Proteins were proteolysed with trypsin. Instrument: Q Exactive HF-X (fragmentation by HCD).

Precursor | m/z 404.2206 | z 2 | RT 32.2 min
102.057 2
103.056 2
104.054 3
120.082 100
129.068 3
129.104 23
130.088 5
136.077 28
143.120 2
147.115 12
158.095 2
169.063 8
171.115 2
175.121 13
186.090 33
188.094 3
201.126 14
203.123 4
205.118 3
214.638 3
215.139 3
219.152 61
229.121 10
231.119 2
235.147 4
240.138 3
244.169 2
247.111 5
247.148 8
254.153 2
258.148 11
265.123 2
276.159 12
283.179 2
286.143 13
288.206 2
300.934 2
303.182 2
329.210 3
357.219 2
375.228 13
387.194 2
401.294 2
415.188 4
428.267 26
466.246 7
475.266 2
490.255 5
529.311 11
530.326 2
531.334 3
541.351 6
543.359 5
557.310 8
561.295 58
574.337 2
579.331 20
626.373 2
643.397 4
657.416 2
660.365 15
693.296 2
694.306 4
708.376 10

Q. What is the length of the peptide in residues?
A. A total of 7 residues.

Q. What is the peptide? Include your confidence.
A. FVADVEK
Match confidence: secure

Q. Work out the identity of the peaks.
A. E immonium (102.057), F immonium (120.082), y1-H2O (129.104), y1-NH3 (130.088), int VA-CO (143.120), y1 (147.115), int VA (171.115), int VE-CO (201.126), a2 (219.152), int VE (229.121), b2 (247.148), y2-H2O (258.148), y2 (276.159), int VAD (286.143), y3-H2O (357.219), y3 (375.228), int ADVE (415.188), y4 (490.255), y5 (561.295), y6 (660.365)

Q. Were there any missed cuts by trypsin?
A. Missed sites: 0.

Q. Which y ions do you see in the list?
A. y1, y2, y3, y4, y5 and y6.